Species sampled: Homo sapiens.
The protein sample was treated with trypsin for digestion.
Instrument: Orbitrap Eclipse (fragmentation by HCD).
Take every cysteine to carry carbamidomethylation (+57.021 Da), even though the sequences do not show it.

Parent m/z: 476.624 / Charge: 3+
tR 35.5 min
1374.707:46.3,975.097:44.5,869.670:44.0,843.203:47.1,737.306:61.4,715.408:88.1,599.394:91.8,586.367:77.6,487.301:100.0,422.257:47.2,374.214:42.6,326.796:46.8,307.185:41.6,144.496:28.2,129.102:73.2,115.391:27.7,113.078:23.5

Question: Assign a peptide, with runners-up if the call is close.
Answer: TEKLLKEVLQAR
Confidence: 0.99
Not ruled out: nothing close

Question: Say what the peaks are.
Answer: y4 (487.301); y10²⁺ (599.394); y6 (715.408); y5 (586.367); y7²⁺ (422.257); y3 (374.214)

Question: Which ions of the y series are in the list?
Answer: y3, y4, y5, y6, y7 and y10.

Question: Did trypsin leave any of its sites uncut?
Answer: Number missed: 2, directly after K3 and K6.

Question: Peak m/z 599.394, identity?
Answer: At m/z 599.394: y10²⁺, corresponding to the last 10 residues (KLLKEVLQAR), charge 2+.

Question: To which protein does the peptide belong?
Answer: Leukocyte receptor cluster member 8 (LENG8, Q96PV6), residues 313 to 324.